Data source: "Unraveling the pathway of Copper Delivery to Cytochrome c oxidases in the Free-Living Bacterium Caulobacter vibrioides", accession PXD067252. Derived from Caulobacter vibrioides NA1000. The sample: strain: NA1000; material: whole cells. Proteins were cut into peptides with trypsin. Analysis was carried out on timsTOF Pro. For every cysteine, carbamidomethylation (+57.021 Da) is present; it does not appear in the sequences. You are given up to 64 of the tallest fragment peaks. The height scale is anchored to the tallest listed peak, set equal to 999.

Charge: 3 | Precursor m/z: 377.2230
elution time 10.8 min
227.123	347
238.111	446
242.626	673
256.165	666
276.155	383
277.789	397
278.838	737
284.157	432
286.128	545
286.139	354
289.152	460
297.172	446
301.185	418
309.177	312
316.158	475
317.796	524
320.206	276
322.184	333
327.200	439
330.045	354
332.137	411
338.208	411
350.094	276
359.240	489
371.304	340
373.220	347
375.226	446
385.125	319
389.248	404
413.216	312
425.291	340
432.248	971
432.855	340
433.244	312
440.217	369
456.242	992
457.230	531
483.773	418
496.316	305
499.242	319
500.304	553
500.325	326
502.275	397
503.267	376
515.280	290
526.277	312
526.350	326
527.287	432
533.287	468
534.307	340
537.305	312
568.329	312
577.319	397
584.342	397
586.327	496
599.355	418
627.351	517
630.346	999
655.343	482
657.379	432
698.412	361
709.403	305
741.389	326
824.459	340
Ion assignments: 630.346 (y(6)); 432.248 (y(4)); 533.287 (y(5)); 375.226 (y(3)); 284.157 (b(3)-NH3); 301.185 (b(3)); 483.773 (b(10)-NH3++); 276.155 (y(2)); 698.412 (b(7)); 500.325 (b(5)); 515.280 (y(5)-H2O)
Proposed peptide: KATAKPTGVEK - 99%
Modified residues: none
Molecular formula: C49H88N14O16
Calculated mass: 1128.6503 Da
Bonds covered: 6 of 10
Neutral mass: 1128.647 Da